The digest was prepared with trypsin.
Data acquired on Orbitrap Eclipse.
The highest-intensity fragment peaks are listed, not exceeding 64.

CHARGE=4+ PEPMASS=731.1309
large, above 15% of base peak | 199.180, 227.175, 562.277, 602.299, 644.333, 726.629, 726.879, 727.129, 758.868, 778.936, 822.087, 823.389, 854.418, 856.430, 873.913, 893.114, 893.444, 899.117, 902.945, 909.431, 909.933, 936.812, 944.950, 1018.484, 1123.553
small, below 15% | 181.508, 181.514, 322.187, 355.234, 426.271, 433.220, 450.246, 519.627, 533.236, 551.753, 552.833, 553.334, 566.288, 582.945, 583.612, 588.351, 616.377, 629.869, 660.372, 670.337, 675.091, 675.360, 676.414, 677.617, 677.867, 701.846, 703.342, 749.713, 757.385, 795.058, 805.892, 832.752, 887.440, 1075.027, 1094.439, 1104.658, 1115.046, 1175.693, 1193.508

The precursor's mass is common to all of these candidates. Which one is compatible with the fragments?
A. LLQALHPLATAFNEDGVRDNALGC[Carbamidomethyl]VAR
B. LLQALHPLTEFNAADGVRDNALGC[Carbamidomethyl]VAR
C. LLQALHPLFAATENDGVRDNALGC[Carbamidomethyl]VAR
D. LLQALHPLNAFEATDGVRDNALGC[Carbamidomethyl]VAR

Option C. Matched ions (b and y): 19 for A, 18 for B, 27 for C and 18 for D.

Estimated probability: 0.99
Assignments: y5 (562.277); y6 (675.360); y10^2 (566.288); y12^2 (644.333); y13^2 (701.846); y14^2 (758.868); y15^2 (823.389); y16^2 (873.913); y16^3 (582.945); y17^2 (909.431); y18^2 (944.950); y19^2 (1018.484); y20^2 (1075.027); y21^2 (1123.553); y22^3 (795.058); y23^3 (832.752); y24^3 (856.430); y25^3 (899.117); y26^3 (936.812); b2 (227.175); b3 (355.234); b4 (426.271); b6 (676.414); b10 (1104.658); b10^2 (552.833); b11 (1175.693); b11^2 (588.351); y21-NH3^2 (1115.046); b12-H2O^2 (629.869); a2 (199.180); precursor-H2O^4 (726.629); precursor-NH3^4 (726.879); internal ALH (322.187); internal QALH (450.246); precursor-NH3^4 isotope (727.129); y17^2 isotope (909.933)